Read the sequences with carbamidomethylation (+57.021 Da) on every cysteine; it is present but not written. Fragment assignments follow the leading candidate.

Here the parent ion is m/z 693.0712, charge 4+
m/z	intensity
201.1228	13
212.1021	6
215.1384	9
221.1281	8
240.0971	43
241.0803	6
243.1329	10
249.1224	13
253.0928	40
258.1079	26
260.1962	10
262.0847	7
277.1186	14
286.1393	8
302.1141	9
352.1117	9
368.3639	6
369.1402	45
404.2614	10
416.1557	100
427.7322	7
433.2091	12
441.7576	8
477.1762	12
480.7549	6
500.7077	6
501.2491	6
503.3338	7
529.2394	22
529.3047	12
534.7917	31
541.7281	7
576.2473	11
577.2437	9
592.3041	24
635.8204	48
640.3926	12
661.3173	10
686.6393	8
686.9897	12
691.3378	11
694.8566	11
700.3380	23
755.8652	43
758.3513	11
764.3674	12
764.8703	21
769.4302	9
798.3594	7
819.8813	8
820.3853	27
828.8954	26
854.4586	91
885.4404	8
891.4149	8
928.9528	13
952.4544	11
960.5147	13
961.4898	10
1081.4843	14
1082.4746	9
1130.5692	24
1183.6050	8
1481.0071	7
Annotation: y3 at 404.2614; y4 at 503.3338; y5 at 640.3926; y6 at 769.4302; y7^2 at 441.7576; y9^2 at 534.7917; y10 at 1183.6050; y10^2 at 592.3041; y11^2 at 635.8204; y12^2 at 700.3380; y13^2 at 764.3674; y14^2 at 828.8954; y15^2 at 885.4404; y16^2 at 928.9528; b2 at 262.0847; b4 at 477.1762; b5 at 576.2473; y12-H2O^2 at 691.3378; y13-NH3^2 at 755.8652; y14-H2O^2 at 819.8813; y14-NH3^2 at 820.3853; y13^2 isotope at 764.8703
Potential peptides:
- TCSQVSSYSLEQESN(+0.98)GEIEHVTKR: near certain
Modified residues: deamidation on N15
Molecular formula: C113H181N33O46S
Precursor mass error: -0.1 ppm
Explained intensity: 35%
Bonds covered: 16 of 23
Source protein: Condensin-2 complex subunit D3 (NCAPD3, P42695)
Protein's organism: Homo sapiens
Measured neutral mass: 2768.256 Da
Residues whose order the peaks leave open: T1-C2, S3-Q4, S6-Y8, G16-E17, T22-R24

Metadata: The origin of the sample is Homo sapiens. The sample: strain: LoVo. Enzyme used for proteolysis: trypsin. Fragmentation | HCD.